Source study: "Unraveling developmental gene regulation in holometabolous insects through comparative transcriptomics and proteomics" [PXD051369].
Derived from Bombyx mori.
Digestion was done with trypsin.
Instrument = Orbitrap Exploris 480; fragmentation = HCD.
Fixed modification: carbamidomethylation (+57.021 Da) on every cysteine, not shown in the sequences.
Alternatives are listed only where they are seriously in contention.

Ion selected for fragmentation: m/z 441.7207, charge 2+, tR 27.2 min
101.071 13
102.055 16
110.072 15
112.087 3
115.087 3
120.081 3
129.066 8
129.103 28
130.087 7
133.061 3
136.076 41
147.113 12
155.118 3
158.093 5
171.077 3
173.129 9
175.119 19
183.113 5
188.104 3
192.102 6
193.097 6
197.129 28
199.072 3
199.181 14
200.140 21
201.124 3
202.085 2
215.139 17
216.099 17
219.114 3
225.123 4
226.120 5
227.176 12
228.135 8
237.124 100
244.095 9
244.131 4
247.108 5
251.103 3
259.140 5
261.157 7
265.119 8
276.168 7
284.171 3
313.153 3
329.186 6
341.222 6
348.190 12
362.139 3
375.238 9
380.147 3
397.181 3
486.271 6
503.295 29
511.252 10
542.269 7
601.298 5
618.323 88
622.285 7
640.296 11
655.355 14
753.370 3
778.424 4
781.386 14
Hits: {"TYDQVTR": "99%"}
Elemental formula: C37H59N11O14; Monoisotopic mass: 881.4243 Da; Precursor mass error: +2.9 ppm; Intensity explained: 59%; Bond coverage: 6 of 6; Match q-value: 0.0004; Precursor neutral mass: 881.427 Da
Explained peaks: 175.119 y1 | 276.168 y2 | 375.238 y3 | 503.295 y4 | 618.323 y5 | 781.386 y6 | 265.119 b2 | 380.147 b3 | 158.093 y1-17 | 259.140 y2-17 | 486.271 y4-17 | 601.298 y5-17 | 247.108 b2-18 | 362.139 b3-18 | 237.124 a2 | 173.129 int(VT-28) | 183.113 int(VT-18) | 200.140 int(QV-28) | 201.124 int(VT) | 216.099 int(DQ-28) | 228.135 int(QV) | 244.095 int(DQ) | 329.186 int(QVT) | 101.071 immonium Q | 112.087 immonium R-17 | 136.076 immonium Y